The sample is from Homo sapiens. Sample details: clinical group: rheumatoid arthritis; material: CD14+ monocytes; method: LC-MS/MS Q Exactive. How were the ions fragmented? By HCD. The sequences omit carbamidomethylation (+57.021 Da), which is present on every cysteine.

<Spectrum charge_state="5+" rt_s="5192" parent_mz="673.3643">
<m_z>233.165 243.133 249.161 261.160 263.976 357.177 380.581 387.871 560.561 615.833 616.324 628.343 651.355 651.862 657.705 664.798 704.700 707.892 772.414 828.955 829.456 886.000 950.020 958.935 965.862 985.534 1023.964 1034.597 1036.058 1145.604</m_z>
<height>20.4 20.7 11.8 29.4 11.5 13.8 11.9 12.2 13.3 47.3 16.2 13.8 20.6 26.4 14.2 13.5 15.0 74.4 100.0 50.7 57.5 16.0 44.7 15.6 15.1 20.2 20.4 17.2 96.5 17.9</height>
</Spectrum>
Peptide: [+42.0106]-PVYMAAVLEYLTAEILELAGNAARDNKKTR
Match probability: 0.90
Chemical formula: C149H244N40O46S
Monoisotopic mass: 3361.7704 Da
Error: +4.4 ppm
Intensity explained: 65%
Neutral mass: 3361.785 Da
Order not shown by the fragments: P1-L11, E14-I15, G20-R30
Peak assignments:
internal LE: 243.13
y11^2+: 615.83
y12^2+: 651.36
y12^2+ isotope: 651.86
y13^2+: 707.89
y14^2+: 772.41
y15^2+: 828.96
y15^2+ isotope: 829.46
y17^2+: 950.02
y18^2+: 985.53
y19^2+: 1036.06